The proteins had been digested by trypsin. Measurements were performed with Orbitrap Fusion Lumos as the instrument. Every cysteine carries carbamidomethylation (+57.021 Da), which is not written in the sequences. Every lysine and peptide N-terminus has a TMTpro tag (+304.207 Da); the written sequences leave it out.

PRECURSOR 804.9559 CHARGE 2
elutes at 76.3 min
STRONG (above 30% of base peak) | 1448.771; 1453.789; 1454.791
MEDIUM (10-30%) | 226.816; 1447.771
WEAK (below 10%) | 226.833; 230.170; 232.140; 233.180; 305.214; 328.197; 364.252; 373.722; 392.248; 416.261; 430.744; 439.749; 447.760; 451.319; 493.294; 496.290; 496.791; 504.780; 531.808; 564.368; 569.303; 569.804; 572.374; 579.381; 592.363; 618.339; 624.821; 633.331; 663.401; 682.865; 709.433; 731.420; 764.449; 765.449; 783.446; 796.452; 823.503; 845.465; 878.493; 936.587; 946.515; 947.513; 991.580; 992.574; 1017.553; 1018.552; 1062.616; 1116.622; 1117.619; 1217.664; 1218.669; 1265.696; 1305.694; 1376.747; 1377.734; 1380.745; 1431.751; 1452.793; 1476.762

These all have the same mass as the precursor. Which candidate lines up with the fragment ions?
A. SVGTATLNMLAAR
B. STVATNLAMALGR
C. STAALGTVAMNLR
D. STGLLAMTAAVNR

Option B. The matched b and y ions number 2 for A, 17 for B, 4 for C and 6 for D.

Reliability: confident
Annotated peaks: precursor-NH3(2+) (796.452) | b1 (392.248) | b6 (878.493) | b3 (592.363) | y10 (1017.553) | b4 (663.401) | b8 (1062.616) | tag ion (305.214) | b2 (493.294) | y4 (416.261) | y6 (618.339) | y12 (1217.664) | y3-NH3 (328.197) | y9 (946.515) | b7 (991.580) | y2 (232.140) | y8 (845.465) | y11 (1116.622) | b5 (764.449) | a1 (364.252) | a3 (564.368) | y7 (731.420)